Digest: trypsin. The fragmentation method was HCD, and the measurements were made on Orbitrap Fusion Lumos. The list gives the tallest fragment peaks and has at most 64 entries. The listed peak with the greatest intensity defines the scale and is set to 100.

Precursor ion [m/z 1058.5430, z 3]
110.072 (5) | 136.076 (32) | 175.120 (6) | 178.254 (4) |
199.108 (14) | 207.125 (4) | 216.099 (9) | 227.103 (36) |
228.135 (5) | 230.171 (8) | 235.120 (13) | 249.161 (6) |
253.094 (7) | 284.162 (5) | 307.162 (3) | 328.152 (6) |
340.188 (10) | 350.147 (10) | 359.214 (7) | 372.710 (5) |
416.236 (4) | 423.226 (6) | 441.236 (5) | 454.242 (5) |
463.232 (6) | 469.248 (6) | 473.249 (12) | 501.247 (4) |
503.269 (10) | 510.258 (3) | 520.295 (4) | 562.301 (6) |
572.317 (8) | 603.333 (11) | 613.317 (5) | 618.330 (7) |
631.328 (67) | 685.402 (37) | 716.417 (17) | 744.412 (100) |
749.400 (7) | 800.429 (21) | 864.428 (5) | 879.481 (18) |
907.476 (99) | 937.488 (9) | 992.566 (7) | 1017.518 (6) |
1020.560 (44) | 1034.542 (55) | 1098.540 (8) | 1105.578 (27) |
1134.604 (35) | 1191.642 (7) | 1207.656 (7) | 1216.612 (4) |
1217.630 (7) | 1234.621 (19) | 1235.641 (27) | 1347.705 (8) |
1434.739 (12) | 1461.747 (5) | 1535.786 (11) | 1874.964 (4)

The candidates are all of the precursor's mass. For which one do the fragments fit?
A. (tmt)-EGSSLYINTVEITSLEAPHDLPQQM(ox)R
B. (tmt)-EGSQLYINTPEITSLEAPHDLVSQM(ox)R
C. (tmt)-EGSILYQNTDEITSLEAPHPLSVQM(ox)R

Best fit: B
Tally of matched b and y ions: 5 for A, 15 for B and 8 for C.

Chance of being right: 0.99
Peak labels: 744.412 -> b5, 907.476 -> b6, 631.328 -> b4, 1034.542 -> y9-CH4SO, 1020.560 -> b7, 685.402 -> y6-CH4SO, 227.103 -> internal PE, 1134.604 -> b8, 136.076 -> immonium Y, 1105.578 -> y10-CH4SO, 1235.641 -> b9, 800.429 -> y7-CH4SO, 1234.621 -> y11-CH4SO, 879.481 -> a6, 716.417 -> a5, 199.108 -> internal TP, 235.120 -> internal PH, 1434.739 -> y13-CH4SO, 473.249 -> y4-CH4SO, 603.333 -> a4, 1535.786 -> y14-CH4SO, 350.147 -> internal PHD, 503.269 -> b3, 340.188 -> internal PEI, 216.099 -> internal SQ, 937.488 -> y8-CH4SO, 1347.705 -> y12-CH4SO, 1098.540 -> y9, 572.317 -> y5-CH4SO, 230.171 -> intact tag, 359.214 -> b1, 992.566 -> a7, 749.400 -> y6, 1217.630 -> b9-H2O, 1207.656 -> a9, 253.094 -> internal HD, 463.232 -> internal PHDL, 469.248 -> y8-CH4SO(2+), 562.301 -> internal PHDLV, 328.152 -> internal TPE, 175.120 -> y1, 110.072 -> immonium H, 864.428 -> y7, 441.236 -> internal TPEI, 1461.747 -> b11, 228.135 -> internal IN, 613.317 -> b4-H2O, 1874.964 -> y17-CH4SO, 207.125 -> internal PH-CO, 416.236 -> b2, 501.247 -> y8(2+)